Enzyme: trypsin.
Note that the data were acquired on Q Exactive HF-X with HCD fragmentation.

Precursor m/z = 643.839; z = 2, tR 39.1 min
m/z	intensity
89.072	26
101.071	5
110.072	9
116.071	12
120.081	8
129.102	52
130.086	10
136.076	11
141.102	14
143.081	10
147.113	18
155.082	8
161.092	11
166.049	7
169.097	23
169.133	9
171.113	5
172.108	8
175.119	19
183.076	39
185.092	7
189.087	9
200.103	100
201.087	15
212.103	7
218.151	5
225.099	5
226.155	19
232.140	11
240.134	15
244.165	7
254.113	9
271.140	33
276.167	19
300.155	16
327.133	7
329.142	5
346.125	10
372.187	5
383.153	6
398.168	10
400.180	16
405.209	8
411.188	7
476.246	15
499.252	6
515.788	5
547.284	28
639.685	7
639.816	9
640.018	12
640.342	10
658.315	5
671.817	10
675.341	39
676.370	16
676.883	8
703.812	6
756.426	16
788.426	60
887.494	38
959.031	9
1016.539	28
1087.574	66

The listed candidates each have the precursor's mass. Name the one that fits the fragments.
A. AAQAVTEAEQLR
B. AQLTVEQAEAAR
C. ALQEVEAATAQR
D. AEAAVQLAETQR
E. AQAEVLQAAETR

E, which is AQAEVLQAAETR. Matched b and y ions stand at 4 for A, 3 for B, 1 for C, 2 for D and 14 for E.

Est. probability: 0.99
Assignments: immonium Q (101.071); internal AA (143.081); a2 (172.108); y1 (175.119); b2-NH3 (183.076); b2 (200.103); internal AE (201.087); b3-NH3 (254.113); b3 (271.140); y2 (276.167); internal AEV (300.155); a4 (372.187); b4-NH3 (383.153); b4 (400.180); y3 (405.209); y4 (476.246); b5 (499.252); y5 (547.284); y6-NH3 (658.315); y6 (675.341); y7 (788.426); y8 (887.494); y9 (1016.539); y10 (1087.574)